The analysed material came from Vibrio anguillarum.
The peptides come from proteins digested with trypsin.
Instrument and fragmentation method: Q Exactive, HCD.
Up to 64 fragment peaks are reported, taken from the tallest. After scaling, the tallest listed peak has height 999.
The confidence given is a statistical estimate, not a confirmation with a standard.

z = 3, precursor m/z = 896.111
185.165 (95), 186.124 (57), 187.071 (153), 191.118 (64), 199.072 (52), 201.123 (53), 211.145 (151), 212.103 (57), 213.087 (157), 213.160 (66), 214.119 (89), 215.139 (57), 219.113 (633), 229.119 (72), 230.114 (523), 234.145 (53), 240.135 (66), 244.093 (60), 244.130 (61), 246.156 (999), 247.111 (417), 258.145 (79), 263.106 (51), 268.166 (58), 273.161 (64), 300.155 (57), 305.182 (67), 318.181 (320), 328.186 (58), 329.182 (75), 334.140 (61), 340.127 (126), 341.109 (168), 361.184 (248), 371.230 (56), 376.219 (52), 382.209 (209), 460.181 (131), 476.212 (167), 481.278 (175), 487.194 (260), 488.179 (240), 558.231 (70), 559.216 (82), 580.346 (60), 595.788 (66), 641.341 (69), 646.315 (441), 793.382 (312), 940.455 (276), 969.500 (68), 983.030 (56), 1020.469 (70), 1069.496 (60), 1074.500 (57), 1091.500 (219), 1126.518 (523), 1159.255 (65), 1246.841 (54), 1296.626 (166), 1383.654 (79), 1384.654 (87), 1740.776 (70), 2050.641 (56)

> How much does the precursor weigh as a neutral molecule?
By the relation M = (m/z − 1.00728) × 3, M is 2685.311 Da.

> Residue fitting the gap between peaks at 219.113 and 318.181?
The interval measures 99.068 and matches valine (V), residue mass 99.068.

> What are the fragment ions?
246.156 [y2 +AR], 361.184 [y3 +D], 476.212 [y4 +D], 646.315 [y6 +GL], 793.382 [y7 +F], 940.455 [y8 +F], 1069.496 [y9 +E], 1126.518 [y10 +G], 1296.626 [y12 +GL], 1383.654 [y13 +S], 219.113 [b2 +FA], 318.181 [b3 +V], 1020.469 [b10], 1091.500 [b11 +A], 191.118 [a2], 185.165 [internal-VI-CO], 187.071 [internal-DA], 201.123 [internal-LS], 213.160 [internal-VI], 229.119 [internal-ID], 240.135 [internal-LSG-H2O], 244.093 [internal-GDA], 258.145 [internal-LSG], 300.155 [internal-LGE], 328.186 [internal-VID], 334.140 [internal-GEF], 371.230 [internal-AVLS], 1384.654 [y13 isotope]

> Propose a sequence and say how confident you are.
FAVIDSNTGDAVLSGLGEFFGLDDAR (prob. 99%)

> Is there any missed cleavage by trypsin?
No, none.

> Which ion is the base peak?
The peak at m/z 246.156 is y2: the last 2 residues (AR), charge 1+.

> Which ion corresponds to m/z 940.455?
Peak m/z 940.455 -> y8: the last 8 residues (FFGLDDAR), charge 1+.

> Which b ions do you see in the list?
b2, b3, b10 and b11.